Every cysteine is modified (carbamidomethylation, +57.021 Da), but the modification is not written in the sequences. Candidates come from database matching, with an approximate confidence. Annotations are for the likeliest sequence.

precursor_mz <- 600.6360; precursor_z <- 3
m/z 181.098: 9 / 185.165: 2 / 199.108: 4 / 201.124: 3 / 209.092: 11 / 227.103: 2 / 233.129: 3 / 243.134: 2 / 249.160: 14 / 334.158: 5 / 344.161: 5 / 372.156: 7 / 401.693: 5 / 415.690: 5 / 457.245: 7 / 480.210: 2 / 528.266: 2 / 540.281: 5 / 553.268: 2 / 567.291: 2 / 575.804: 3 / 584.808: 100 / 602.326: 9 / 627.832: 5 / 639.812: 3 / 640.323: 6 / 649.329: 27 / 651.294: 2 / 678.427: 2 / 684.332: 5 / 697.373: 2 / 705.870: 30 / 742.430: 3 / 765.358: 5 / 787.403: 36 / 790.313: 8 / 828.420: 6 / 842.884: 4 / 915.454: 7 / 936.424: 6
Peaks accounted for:
mz,ion
602.33,y6
828.42,y8
915.45,y9
584.81,y11^2
649.33,y12^2
705.87,y13^2
787.40,y14^2
227.10,b2
575.80,y11-H2O^2
640.32,y12-H2O^2
209.09,b2-H2O
372.16,b3-H2O
199.11,a2
243.13,internal LE
567.29,internal PRSPE
Best match: EPYLEPRSPEARGVEA 0.90
Mods: none
Error: +0.7 ppm
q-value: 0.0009
Source protein: Torsin-3A (Tor3a, Q9ER38)
Taxon: Mus musculus
Measured neutral mass: 1798.886 Da
Residues whose order the peaks leave open: E1-P2, P6-R7, P9-E10, A11-A16

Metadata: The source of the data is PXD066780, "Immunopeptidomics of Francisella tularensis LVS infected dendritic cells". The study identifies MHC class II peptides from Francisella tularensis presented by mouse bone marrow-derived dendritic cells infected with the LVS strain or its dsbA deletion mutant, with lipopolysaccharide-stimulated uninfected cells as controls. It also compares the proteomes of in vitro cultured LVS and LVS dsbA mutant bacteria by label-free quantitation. The samples were not digested with a protease. Instrument | Q Exactive.